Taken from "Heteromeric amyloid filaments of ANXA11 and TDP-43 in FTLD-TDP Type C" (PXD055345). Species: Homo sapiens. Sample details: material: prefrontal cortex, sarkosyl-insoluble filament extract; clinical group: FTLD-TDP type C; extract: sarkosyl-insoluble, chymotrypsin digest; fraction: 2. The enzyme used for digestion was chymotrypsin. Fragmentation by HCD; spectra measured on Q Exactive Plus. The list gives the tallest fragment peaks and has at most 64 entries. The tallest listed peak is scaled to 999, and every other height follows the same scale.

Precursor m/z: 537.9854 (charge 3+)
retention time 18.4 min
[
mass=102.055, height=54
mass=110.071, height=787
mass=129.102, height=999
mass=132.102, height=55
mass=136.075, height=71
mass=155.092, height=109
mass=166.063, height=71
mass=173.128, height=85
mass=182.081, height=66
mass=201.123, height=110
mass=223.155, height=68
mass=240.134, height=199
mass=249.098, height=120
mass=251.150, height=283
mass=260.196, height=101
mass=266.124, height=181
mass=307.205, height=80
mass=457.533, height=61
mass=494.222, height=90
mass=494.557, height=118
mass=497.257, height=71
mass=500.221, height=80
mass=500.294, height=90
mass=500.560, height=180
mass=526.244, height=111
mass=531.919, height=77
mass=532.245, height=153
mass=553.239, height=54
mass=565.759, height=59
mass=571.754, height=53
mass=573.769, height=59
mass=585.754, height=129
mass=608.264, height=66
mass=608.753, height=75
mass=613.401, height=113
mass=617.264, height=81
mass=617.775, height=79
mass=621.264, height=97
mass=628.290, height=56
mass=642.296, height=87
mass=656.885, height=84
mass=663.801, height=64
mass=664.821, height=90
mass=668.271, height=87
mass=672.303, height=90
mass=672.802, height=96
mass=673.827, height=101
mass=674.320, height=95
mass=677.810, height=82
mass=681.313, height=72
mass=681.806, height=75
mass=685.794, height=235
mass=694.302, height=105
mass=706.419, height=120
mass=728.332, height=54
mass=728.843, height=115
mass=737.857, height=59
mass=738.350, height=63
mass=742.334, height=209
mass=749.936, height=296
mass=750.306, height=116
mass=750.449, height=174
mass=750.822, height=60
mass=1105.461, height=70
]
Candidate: ISVEKAKNEPAGKKL (0.90)
PTMs: none
Calculated monoisotopic mass: 1610.9356 Da
Precursor mass error: -0.7 ppm
Share of listed intensity explained: 15%
Source protein: Scaffold attachment factor B2 (SAFB2, Q14151)
Protein positions: 478-492
Protein's organism: Homo sapiens
Specificity: one end was not made by the enzyme
Order not fixed by the main ion series: E4-E9, P10-K13
Fragment annotation:
- imm(E), 102.055
- y_1, 132.102
- a_2, 173.128
- b_2, 201.123
- y_2, 260.196
- y_6++, 307.205
- y_14+++, 500.294
- y_6, 613.401
- y_12++, 656.885
- y_13++, 706.419
- y_14++, 749.936